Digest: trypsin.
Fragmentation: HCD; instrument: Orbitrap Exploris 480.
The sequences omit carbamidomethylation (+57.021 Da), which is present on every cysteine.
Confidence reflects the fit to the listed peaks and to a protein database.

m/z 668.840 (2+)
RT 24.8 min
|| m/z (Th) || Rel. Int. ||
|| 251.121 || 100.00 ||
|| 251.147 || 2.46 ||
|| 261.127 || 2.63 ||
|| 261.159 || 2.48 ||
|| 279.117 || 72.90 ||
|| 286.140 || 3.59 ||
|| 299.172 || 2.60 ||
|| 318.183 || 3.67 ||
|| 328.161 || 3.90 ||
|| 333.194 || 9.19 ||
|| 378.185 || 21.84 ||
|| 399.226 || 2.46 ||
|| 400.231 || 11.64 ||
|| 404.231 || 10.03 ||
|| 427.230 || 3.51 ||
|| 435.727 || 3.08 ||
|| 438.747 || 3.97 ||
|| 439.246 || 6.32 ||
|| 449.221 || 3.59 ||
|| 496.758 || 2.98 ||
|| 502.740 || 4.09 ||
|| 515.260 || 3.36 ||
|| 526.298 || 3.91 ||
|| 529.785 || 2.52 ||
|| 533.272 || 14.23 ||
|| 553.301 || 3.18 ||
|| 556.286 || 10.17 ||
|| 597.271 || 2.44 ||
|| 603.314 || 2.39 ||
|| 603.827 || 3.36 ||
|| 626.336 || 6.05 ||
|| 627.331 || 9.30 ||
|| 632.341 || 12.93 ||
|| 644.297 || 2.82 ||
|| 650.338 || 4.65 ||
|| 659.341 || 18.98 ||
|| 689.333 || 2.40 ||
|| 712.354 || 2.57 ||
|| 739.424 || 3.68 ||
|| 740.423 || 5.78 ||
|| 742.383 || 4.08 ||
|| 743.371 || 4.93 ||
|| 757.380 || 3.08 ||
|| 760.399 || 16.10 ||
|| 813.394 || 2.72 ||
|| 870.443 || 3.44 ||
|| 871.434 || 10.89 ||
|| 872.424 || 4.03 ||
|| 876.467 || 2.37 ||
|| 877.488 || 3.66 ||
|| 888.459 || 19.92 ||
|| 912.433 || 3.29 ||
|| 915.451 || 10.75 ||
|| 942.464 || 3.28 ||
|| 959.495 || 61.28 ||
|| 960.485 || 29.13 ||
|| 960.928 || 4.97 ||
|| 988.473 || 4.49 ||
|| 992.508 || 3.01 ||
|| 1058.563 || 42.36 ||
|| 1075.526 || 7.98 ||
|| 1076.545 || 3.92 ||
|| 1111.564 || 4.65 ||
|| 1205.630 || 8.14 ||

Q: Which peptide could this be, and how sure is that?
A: MFVAQQVEAWK (confident)

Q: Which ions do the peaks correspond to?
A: 251.121 (a2) | 279.117 (b2) | 959.495 (y8) | 1058.563 (y9) | 378.185 (b3) | 888.459 (y7) | 760.399 (y6) | 533.272 (y4) | 632.341 (y5) | 871.434 (y7-NH3) | 404.231 (y3) | 333.194 (y2) | 1205.630 (y10) | 743.371 (y6-NH3) | 742.383 (y6-H2O) | 328.161 (internal-AQQ) | 318.183 (internal-FVA) | 449.221 (b4) | 427.230 (internal-VAQQ) | 870.443 (y7-H2O) | 515.260 (y4-H2O) | 942.464 (y8-NH3) | 435.727 (y7-H2O^2) | 299.172 (internal-VAQ) | 529.785 (y9^2) | 603.314 (y10^2)

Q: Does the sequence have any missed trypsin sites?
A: None were missed.

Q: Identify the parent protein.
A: TIGR02270 family protein (MXAN_7137, Q1CWH3), residues 414 to 424.

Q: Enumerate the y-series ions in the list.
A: y2, y3, y4, y5, y6, y7, y8, y9 and y10.